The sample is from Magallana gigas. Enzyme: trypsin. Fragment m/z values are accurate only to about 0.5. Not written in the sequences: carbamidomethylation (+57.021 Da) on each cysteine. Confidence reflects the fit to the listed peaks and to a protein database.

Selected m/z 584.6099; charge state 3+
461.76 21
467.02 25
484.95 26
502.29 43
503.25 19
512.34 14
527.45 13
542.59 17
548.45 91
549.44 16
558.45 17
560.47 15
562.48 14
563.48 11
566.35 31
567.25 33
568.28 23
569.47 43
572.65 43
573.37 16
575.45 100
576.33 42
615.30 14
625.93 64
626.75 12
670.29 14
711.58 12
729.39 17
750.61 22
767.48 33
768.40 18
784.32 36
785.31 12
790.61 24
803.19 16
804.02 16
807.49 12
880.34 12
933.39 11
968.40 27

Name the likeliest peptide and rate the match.
HHSGIDDCTNIGNIAK [0.99]

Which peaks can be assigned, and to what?
y5 at 502.29 | y6 at 615.30 | y7 at 729.39 | b8^2 at 461.76 | b10^2 at 569.47 | b11^2 at 625.93 | b13^2 at 711.58 | b9^2 or b14^3 at 512.34 | y5 13C at 503.25

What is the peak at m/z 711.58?
Identity of m/z 711.58: b13^2 - the first 13 residues (HHSGIDDCTNIGN), charge 2+.

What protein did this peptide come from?
Exonuclease domain-containing protein (A0A8W8JAT9), residues 198 to 213 (other genes whose proteins hold it: 1).

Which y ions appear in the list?
y5, y6 and y7.

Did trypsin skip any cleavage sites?
No.